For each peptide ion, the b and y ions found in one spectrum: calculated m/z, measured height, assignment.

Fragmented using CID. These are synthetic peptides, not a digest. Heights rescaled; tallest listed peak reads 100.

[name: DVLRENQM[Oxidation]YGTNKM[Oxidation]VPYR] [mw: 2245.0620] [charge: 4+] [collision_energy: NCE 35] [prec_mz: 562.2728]
Mass;Height;Annotation
175.119;6;y1
215.103;42;b2
218.121;4;y3++
242.648;2;b4++
267.655;1;y4++
270.483;3;y6+++
307.169;1;b5++
308.497;1;y7+++
328.187;5;b3
338.182;3;y2
341.173;6;y5++
342.180;2;y8+++
364.190;4;b6++
405.221;5;y6++
415.541;6;y10+++
428.220;38;b7++
435.235;69;y3
462.242;7;y7++
484.288;26;b4
512.766;17;y8++
522.584;11;b13+++
534.303;32;y4
541.277;99;y9++
545.254;23;y13+++
571.596;14;b14+++
583.269;30;b9++
588.268;11;y14+++
604.619;19;b15+++
611.780;7;b10++
622.808;100;y10++
636.970;27;b16+++
662.304;14;b11++
681.339;16;y5
691.324;6;b17+++
696.326;98;y11++
711.019;15;y17+++
719.325;6;b12++
727.373;20;b6
760.355;14;y12++
783.372;32;b13++
809.434;3;y6
817.377;5;y13++
855.432;13;b7
856.890;21;b14++
881.898;3;y14++
906.424;7;b15++
923.477;1;y7
1002.467;6;b8
1016.491;1;y16++
1024.524;1;y8
1036.482;1;b17++
1081.546;1;y9
1165.531;1;b9
1323.600;1;b11
1437.643;1;b12
1565.738;1;b13

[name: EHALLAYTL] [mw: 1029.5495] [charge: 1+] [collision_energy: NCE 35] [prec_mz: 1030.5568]
Mass;Height;Annotation
338.146;4;b3
396.213;1;y3
451.230;5;b4
467.250;1;y4
564.314;21;b5
580.334;1;y5
635.351;46;b6
693.418;4;y6
764.455;3;y7
798.414;100;b7
899.462;67;b8
901.514;2;y8

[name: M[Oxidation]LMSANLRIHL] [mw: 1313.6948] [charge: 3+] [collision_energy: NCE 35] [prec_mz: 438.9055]
Mass;Height;Annotation
132.102;1;y1
261.127;16;b2
269.161;3;y2
326.219;3;y5++
382.245;5;y3
383.240;4;y6++
392.167;9;b3
462.275;63;y8++
467.236;1;b8++
479.199;1;b4
523.778;2;b9++
527.795;100;y9++
538.346;2;y4
550.236;1;b5
584.337;22;y10++
592.307;13;b10++
651.430;1;y5
664.279;3;b6
765.473;1;y6
777.363;1;b7
836.510;1;y7
923.542;1;y8
933.464;1;b8
1046.549;1;b9
1054.583;1;y9